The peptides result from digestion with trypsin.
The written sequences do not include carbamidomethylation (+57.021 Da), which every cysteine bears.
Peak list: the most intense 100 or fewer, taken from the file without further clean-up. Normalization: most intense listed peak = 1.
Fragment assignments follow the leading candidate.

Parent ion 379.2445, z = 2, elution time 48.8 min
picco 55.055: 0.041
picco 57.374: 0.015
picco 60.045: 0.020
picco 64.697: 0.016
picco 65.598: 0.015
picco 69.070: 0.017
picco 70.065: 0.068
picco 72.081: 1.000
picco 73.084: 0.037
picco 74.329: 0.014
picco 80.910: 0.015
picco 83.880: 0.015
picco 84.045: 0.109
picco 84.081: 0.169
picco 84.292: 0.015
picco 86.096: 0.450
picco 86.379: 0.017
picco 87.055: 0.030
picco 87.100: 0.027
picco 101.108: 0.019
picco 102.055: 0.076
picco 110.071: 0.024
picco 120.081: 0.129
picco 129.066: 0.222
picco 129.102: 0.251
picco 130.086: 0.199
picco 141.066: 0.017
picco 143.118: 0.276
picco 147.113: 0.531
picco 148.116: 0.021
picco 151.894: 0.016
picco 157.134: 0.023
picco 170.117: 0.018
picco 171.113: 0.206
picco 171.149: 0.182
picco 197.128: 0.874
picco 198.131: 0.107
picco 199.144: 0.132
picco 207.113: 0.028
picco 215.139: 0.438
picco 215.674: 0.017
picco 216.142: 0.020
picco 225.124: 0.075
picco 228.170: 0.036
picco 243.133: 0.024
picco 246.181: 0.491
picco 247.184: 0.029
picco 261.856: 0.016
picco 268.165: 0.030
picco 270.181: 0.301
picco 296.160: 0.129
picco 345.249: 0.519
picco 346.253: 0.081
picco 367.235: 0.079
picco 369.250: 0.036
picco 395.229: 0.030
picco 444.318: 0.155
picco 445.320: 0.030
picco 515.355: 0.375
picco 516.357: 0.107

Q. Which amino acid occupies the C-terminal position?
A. K (lysine).

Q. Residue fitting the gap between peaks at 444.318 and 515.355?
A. The interval measures 71.037 and matches alanine (A), residue mass 71.037.

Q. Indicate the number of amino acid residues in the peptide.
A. Peptide length = 7 residues.

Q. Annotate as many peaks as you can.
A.
72.081: immonium V
147.113: y1
345.249: y3
246.181: y2
86.096: immonium L/I
215.139: a2
515.355: y5
270.181: internal AVV
143.118: internal AV-28
129.102: y1-18
171.113: internal AV
130.086: y1-17
171.149: internal VV-28
84.081: immonium K-17
444.318: y4
199.144: internal VV
296.160: b3-18
84.045: immonium E-18
516.357: y5 M+1
346.253: y3 M+1
102.055: a1
225.124: b2-18
73.084: immonium V M+1
228.170: y2-18
369.250: internal AVVV
445.320: y4 M+1
395.229: b4-18
247.184: y2 M+1
87.100: immonium L/I M+1
243.133: b2
148.116: y1 M+1
216.142: a2 M+1
101.108: immonium K

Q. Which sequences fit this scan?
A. EIAVVVK
Confidence: 95%
Runners-up: none

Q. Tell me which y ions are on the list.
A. y1, y2, y3, y4 and y5.

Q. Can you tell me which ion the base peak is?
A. The peak at m/z 72.081 is the ion immonium V, which here means the immonium ion of valine.